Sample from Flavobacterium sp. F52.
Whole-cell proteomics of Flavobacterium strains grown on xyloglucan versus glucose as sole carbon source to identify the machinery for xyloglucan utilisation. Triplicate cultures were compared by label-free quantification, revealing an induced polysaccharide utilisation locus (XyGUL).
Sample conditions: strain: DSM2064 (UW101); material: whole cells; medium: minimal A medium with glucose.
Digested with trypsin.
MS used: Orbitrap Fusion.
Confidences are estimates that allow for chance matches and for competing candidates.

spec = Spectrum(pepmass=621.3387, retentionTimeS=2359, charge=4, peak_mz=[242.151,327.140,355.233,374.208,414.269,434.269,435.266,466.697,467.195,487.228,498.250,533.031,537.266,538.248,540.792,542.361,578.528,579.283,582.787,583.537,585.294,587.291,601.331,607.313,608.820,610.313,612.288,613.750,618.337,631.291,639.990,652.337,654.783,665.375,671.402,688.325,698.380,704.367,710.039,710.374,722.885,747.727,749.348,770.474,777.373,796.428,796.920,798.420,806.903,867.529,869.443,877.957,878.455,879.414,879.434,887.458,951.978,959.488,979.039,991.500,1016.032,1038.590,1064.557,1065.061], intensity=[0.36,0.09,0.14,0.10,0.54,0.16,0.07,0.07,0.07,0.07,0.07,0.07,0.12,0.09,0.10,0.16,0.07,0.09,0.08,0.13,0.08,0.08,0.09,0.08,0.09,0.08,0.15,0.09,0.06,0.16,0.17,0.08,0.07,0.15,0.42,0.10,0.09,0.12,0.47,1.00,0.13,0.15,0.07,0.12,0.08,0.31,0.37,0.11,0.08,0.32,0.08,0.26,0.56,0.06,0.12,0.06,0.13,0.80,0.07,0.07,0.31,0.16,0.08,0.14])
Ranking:
1. LQIPIYYFDKYGNPVEKPAVK, probability 99%
Mods: none; Formula: C120H180N26O31; Explained intensity: 62%; Bonds covered: 14 of 20; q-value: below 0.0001; Order not fixed by the main ion series: L1-Q2, F8-D9, G12-N13, P18-K21
Peak labels: 414.269 y4, 542.361 y5, 671.402 y6, 770.474 y7, 867.529 y8, 434.269 y8²⁺, 1038.590 y10, 601.331 y11²⁺, 665.375 y12²⁺, 796.428 y14²⁺, 877.957 y15²⁺, 959.488 y16²⁺, 639.990 y16³⁺, 1016.032 y17²⁺, 1064.557 y18²⁺, 710.039 y18³⁺, 747.727 y19³⁺, 242.151 b2, 355.233 b3, 722.885 b11²⁺, 869.443 y15-NH3²⁺, 374.208 internal-PIY, 537.266 internal-PIYY, 710.374 y18³⁺+i, 1065.061 y18²⁺+i